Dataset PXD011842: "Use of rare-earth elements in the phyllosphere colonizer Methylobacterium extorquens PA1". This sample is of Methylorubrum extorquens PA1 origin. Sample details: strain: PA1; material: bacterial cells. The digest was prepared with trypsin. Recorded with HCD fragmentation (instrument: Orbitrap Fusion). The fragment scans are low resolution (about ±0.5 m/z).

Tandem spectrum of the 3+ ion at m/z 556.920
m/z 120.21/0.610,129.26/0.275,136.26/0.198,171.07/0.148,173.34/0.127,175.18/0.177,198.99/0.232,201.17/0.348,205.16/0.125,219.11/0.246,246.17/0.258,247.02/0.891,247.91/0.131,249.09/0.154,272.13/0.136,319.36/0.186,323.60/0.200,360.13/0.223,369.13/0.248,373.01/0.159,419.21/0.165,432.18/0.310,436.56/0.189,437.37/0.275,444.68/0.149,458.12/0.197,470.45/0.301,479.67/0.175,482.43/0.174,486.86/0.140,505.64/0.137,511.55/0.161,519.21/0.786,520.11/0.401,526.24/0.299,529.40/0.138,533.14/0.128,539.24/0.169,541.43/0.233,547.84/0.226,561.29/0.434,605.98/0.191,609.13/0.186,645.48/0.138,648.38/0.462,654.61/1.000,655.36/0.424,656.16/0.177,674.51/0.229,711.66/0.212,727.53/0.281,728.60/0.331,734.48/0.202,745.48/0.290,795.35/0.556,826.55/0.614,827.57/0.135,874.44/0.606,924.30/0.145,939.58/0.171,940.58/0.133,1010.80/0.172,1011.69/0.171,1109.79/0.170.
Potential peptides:
1) ERC(+57.02)DLAEFESWAR (prob. 0.99)
Elemental formula: C71H105N21O24S; Bond coverage: 9 of 12; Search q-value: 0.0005; Neutral mass: 1667.738 Da; Order not fixed by the main ion series: E1-D4
Peak identities: y4 519.21, immonium F 120.21, b7 874.44, y6 795.35, y5 648.38, b4 561.29, y3 432.18, b6 745.48, y2 246.17, b5 674.51, y1 175.18, b8^2+ 511.55, y7 924.30